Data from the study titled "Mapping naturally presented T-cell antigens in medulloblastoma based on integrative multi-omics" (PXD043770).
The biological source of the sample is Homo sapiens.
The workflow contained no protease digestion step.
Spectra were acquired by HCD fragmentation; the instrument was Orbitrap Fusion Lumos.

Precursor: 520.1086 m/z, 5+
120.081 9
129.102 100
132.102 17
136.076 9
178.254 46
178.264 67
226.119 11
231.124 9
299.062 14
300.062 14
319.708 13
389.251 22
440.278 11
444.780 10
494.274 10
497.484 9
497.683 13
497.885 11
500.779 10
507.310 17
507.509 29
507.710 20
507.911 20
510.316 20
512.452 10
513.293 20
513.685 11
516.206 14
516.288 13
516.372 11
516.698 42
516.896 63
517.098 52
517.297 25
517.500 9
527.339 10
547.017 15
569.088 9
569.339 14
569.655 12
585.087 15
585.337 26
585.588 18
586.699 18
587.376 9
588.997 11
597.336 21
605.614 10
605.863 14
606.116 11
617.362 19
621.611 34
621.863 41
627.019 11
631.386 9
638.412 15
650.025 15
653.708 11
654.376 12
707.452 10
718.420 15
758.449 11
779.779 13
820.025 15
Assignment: ARGPKKHLKRVAAPKHWM(ox)LDKL
Probability: 90%
Not ruled out: none
Molecular formula: C118H198N38O26S
Monoisotopic mass: 2595.5060 Da
Precursor mass error: +0.2 ppm
Explained intensity: 34%
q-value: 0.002
Neutral mass: 2595.507 Da
Matched peaks: y1 = 132.102, b6 2+ = 319.708, b8 2+ = 444.780, precursor-CH4SO 5+ = 507.310, precursor-CH4SO 5+ iso1 = 507.509, precursor-CH4SO 5+ iso2 = 507.710, precursor-CH4SO 5+ iso3 = 507.911, b5 = 510.316, precursor-NH3 5+ = 516.698, precursor-NH3 5+ iso1 = 516.896, precursor-NH3 5+ iso2 = 517.098, precursor-NH3 5+ iso3 = 517.297, b15 3+ = 547.017, b6 = 638.412, y16 3+ = 653.708, b13 2+ = 707.452, b7-NH3 = 758.449, b20 3+ = 779.779, b15 2+ = 820.025